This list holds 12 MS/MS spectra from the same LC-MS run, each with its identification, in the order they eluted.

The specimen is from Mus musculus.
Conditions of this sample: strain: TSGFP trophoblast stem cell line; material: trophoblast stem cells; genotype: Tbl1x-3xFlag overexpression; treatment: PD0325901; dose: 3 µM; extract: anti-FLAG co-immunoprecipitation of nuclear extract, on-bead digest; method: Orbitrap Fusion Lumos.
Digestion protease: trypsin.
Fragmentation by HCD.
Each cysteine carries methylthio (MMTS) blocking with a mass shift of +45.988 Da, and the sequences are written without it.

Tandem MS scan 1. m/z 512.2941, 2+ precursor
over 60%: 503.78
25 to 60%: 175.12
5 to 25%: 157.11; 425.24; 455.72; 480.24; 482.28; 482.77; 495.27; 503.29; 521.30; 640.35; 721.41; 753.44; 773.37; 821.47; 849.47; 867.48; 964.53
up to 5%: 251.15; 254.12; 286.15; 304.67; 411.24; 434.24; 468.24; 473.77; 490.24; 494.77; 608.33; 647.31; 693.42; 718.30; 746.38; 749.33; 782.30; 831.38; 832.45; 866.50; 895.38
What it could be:
  RNIHSLQR, 99%
Mass error: +0.3 ppm
Share of listed intensity explained: 73%
Matched peaks:
175.12 → y1
503.29 → y4
640.35 → y5
753.44 → y6
867.48 → y7
434.24 → y7²⁺
521.30 → b4
608.33 → b5
304.67 → b5²⁺
721.41 → b6
849.47 → b7
425.24 → b7²⁺
157.11 → y1-H2O
286.15 → y2-NH3
254.12 → b2-NH3
693.42 → a6
821.47 → a7
503.78 → p-NH3²⁺
251.15 → int IH

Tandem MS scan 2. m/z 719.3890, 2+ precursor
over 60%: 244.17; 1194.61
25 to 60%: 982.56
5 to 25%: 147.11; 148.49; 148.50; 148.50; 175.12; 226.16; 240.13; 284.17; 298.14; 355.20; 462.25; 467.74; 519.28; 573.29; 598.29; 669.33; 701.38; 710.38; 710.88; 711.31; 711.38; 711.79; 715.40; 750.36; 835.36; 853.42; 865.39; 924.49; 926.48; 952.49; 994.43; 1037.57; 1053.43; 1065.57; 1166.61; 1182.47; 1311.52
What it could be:
  RTPNEAPSVLEPK, 99%
Mass error: +0.8 ppm
Share of listed intensity explained: 63%
Matched peaks:
147.11 → y1
244.17 → y2
598.29 → b5
669.33 → b6
853.42 → b8
952.49 → b9
1065.57 → b10
1194.61 → b11
226.16 → y2-H2O
355.20 → y3-H2O
467.74 → b9-H2O²⁺
924.49 → a9
1037.57 → a10
1166.61 → a11
710.38 → p-H2O²⁺
710.88 → p-NH3²⁺
298.14 → int EAP
711.38 → p-NH3²⁺ isotope

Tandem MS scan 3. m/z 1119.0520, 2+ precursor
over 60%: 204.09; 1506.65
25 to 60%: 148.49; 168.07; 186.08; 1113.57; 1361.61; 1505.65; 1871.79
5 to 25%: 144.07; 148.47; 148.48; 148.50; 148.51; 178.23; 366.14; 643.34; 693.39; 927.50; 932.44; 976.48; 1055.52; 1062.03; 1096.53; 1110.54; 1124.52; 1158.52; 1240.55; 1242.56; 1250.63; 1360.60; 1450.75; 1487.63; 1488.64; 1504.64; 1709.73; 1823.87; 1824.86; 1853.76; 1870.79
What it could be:
  DAVKEEDSLHWQRPGDVQK, 90%
Mass error: +1.0 ppm
Share of listed intensity explained: 21%
Matched peaks:
643.34 → y6
927.50 → y8
1113.57 → y9
1250.63 → y10
1450.75 → y12
1823.87 → y15
976.48 → y16²⁺
1124.52 → b10
932.44 → b16²⁺
1110.54 → p-NH3²⁺
1824.86 → y15 isotope

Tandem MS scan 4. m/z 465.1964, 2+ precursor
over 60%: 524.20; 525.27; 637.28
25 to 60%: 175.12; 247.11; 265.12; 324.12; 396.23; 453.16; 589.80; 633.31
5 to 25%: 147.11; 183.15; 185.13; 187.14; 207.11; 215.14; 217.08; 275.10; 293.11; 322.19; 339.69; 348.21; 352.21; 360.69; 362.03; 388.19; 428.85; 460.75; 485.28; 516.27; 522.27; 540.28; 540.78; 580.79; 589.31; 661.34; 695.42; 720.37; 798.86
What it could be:
  EYLAECR, 99%
Mass error: -0.0 ppm
Share of listed intensity explained: 43%
Matched peaks:
175.12 → y1
324.12 → y2
453.16 → y3
524.20 → y4
637.28 → y5
293.11 → b2
275.10 → b2-H2O
388.19 → b3-H2O
265.12 → a2
185.13 → int LA

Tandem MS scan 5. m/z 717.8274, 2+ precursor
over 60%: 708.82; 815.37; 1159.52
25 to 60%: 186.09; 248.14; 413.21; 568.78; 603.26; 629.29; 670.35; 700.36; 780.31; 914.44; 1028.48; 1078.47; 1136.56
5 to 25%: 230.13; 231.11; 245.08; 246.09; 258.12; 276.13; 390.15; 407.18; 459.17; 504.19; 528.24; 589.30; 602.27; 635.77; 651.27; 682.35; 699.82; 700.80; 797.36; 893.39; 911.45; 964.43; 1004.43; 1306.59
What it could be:
  QFMNVWTDHEK, 99%
Mass error: +0.3 ppm
Share of listed intensity explained: 53%
Matched peaks:
413.21 → y3
528.24 → y4
629.29 → y5
815.37 → y6
914.44 → y7
1028.48 → y8
1306.59 → y10
276.13 → b2
407.18 → b3
797.36 → y6-H2O
258.12 → b2-H2O
390.15 → b3-NH3
504.19 → b4-NH3
602.27 → b5-H2O
603.26 → b5-NH3
1004.43 → b8-H2O
635.77 → b10-H2O²⁺
248.14 → a2
708.82 → p-H2O²⁺
246.09 → int MN

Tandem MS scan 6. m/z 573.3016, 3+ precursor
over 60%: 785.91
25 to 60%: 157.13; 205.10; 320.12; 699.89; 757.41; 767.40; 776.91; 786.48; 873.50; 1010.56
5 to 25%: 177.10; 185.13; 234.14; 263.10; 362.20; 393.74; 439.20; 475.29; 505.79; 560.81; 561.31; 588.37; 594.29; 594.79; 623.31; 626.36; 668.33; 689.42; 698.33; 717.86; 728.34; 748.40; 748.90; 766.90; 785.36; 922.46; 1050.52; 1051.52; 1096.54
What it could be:
  FGDFLQHSPTILQSK, 99%
Mass error: -0.3 ppm
Share of listed intensity explained: 70%
Matched peaks:
234.14 → y2
362.20 → y3
475.29 → y4
588.37 → y5
689.42 → y6
786.48 → y7
393.74 → y7²⁺
873.50 → y8
1010.56 → y9
505.79 → y9²⁺
626.36 → y11²⁺
699.89 → y12²⁺
757.41 → y13²⁺
785.91 → y14²⁺
205.10 → b2
320.12 → b3
560.81 → y10-H2O²⁺
561.31 → y10-NH3²⁺
748.40 → y13-H2O²⁺
748.90 → y13-NH3²⁺
776.91 → y14-H2O²⁺
177.10 → a2
263.10 → int DF

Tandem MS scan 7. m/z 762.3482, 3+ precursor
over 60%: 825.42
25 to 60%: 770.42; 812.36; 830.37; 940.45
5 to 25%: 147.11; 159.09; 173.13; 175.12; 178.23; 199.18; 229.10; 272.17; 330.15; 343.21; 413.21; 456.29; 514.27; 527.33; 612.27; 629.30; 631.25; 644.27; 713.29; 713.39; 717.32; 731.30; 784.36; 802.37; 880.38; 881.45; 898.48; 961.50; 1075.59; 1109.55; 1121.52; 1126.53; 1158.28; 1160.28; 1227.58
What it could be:
  HYDLDSVPMTWDPVDQNPR, 99%
Mass error: +0.4 ppm
Share of listed intensity explained: 64%
Matched peaks:
175.12 → y1
272.17 → y2
514.27 → y4
629.30 → y5
825.42 → y7
413.21 → y7²⁺
940.45 → y8
1126.53 → y9
1227.58 → y10
644.27 → b5
731.30 → b6
830.37 → b7
612.27 → y5-NH3
713.29 → b6-H2O
812.36 → b7-H2O
802.37 → a7
229.10 → int PM
330.15 → int PMT
631.25 → int PMTWD
159.09 → immonium W

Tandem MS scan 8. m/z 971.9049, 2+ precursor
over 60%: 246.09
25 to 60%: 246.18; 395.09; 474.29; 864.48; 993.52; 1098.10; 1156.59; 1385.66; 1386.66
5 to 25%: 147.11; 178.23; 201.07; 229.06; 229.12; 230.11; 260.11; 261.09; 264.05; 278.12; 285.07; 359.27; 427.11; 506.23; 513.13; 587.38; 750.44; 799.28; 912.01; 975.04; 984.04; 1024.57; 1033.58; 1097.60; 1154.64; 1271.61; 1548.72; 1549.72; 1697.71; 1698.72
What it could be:
  MNCYNDYENYIDIVK, 99%
Mass error: +0.3 ppm
Share of listed intensity explained: 67%
Matched peaks:
147.11 → y1
246.18 → y2
359.27 → y3
474.29 → y4
587.38 → y5
750.44 → y6
864.48 → y7
993.52 → y8
1156.59 → y9
1271.61 → y10
1385.66 → y11
1548.72 → y12
1697.71 → y13
246.09 → b2
395.09 → b3
229.06 → b2-NH3
229.12 → int ID
264.05 → int NC
278.12 → int YN
427.11 → int NCY
506.23 → int NYID
1386.66 → y11 isotope
1549.72 → y12 isotope
1698.72 → y13 isotope

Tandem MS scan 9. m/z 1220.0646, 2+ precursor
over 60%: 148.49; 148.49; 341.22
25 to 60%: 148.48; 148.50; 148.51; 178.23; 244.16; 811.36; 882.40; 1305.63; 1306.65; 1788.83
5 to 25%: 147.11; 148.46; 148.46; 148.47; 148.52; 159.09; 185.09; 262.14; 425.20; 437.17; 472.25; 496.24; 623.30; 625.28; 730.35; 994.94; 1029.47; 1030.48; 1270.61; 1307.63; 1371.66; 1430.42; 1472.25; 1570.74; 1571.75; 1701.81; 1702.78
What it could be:
  YTGDTISMAQTQLFAWEAYDK, 99%
Mass error: +1.9 ppm
Share of listed intensity explained: 34%
Matched peaks:
147.11 → y1
262.14 → y2
425.20 → y3
496.24 → y4
625.28 → y5
811.36 → y6
882.40 → y7
1029.47 → y8
1270.61 → y10
1371.66 → y11
1570.74 → y13
1701.81 → y14
1788.83 → y15
437.17 → b4
159.09 → immonium W
1030.48 → y8 isotope
1571.75 → y13 isotope

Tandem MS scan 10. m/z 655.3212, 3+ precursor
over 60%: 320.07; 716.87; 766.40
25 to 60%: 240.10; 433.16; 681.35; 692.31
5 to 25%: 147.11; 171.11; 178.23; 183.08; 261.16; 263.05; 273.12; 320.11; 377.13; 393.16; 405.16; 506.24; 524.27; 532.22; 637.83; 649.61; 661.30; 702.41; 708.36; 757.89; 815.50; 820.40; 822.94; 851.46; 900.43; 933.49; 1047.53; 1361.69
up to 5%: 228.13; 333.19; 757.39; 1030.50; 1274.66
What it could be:
  (+42.01)-ACGLVASNLNLKPGECLK, 99%
Mass error: +0.9 ppm
Share of listed intensity explained: 80%
Matched peaks:
147.11 → y1
692.31 → y6
820.40 → y7
933.49 → y8
1047.53 → y9
524.27 → y9²⁺
1274.66 → y11
637.83 → y11²⁺
1361.69 → y12
681.35 → y12²⁺
716.87 → y13²⁺
766.40 → y14²⁺
822.94 → y15²⁺
851.46 → y16²⁺
263.05 → b2
320.07 → b3
433.16 → b4
532.22 → b5
1030.50 → y9-NH3
757.39 → y14-H2O²⁺
757.89 → y14-NH3²⁺
405.16 → a4
171.11 → int GL
228.13 → int NL
273.12 → int ASN
320.11 → int CGL
Probably co-isolated: NMFLVGEGDSVITQVLNK [z=3] - y2 261.16, b3 393.16, b4 506.24, y6 702.41, y7 815.50

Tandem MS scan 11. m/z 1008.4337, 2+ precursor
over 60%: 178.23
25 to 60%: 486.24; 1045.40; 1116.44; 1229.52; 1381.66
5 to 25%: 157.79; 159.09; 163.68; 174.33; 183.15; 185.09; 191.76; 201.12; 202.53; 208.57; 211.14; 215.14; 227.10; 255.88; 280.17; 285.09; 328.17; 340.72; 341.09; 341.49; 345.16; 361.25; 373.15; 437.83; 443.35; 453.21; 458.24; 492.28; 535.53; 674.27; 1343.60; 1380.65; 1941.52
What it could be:
  WDPSGMLLASCSDDMTLK, 90%
Mass error: +1.0 ppm
Share of listed intensity explained: 33%
Matched peaks:
361.25 → y3
492.28 → y4
1045.40 → y9
1116.44 → y10
1229.52 → y11
373.15 → int PSGM
486.24 → int PSGML
159.09 → immonium W

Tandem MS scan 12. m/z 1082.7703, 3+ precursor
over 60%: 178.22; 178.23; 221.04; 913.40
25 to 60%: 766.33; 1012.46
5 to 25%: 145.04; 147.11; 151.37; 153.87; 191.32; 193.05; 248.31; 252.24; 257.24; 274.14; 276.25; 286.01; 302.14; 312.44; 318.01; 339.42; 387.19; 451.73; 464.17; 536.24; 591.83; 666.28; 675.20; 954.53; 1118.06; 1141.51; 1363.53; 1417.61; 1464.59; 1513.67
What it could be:
  CAVSDVEMQEHYDEFFEEVFTEMEEK, 90%
Mass error: +0.9 ppm
Share of listed intensity explained: 42%
Matched peaks:
147.11 → y1
536.24 → y4
766.33 → y6
913.40 → y7
1012.46 → y8
1141.51 → y9
1417.61 → y11
221.04 → b2
387.19 → y3-H2O
193.05 → a2
302.14 → int VSD